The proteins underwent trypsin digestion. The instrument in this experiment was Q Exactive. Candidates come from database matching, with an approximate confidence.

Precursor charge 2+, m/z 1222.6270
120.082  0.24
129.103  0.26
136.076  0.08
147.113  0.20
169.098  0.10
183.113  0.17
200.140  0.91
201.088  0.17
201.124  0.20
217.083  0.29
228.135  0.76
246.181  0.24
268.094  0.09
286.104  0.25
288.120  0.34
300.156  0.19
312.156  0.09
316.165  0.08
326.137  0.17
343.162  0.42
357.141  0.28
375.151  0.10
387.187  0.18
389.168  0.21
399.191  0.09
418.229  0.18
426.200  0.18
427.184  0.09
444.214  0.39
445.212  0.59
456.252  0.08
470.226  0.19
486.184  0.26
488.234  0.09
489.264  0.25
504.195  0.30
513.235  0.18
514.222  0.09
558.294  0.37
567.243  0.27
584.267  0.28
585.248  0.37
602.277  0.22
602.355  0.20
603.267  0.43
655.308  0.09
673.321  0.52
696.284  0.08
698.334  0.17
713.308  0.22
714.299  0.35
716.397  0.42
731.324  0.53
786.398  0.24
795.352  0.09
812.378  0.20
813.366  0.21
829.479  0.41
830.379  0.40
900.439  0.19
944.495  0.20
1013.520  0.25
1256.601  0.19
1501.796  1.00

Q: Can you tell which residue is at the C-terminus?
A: Lysine (K).

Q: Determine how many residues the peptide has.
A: A total of 23 residues.

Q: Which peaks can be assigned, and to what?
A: 1501.796 = y14, 200.140 = a2, 228.135 = b2, 445.212 = internal PAFE, 731.324 = b7, 673.321 = internal PAFEID, 716.397 = y7, 343.162 = b3, 829.479 = y8, 830.379 = b8, 444.214 = b4, 558.294 = internal PAFEI, 585.248 = b6-NH3, 714.299 = b7-NH3, 288.120 = internal SAE, 217.083 = internal DT, 584.267 = b6-H2O, 129.103 = y1-H2O, 489.264 = y5, 120.082 = immonium F, 246.181 = y2, 602.277 = b6, 713.308 = b7-H2O, 389.168 = internal TSAE, 813.366 = b8-NH3, 147.113 = y1, 944.495 = y9, 812.378 = b8-H2O, 602.355 = y6, 300.156 = internal AEV, 426.200 = b4-H2O, 418.229 = y4, 387.187 = internal SAEV, 513.235 = b5-H2O, 326.137 = b3-NH3, 201.088 = internal AE, 169.098 = internal PA, 375.151 = internal DTSA, 514.222 = b5-NH3, 427.184 = b4-NH3, 316.165 = internal PAF

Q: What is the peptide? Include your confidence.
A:
#1 NIDTSAEVIPAFEIDLNLAGDVK | 99%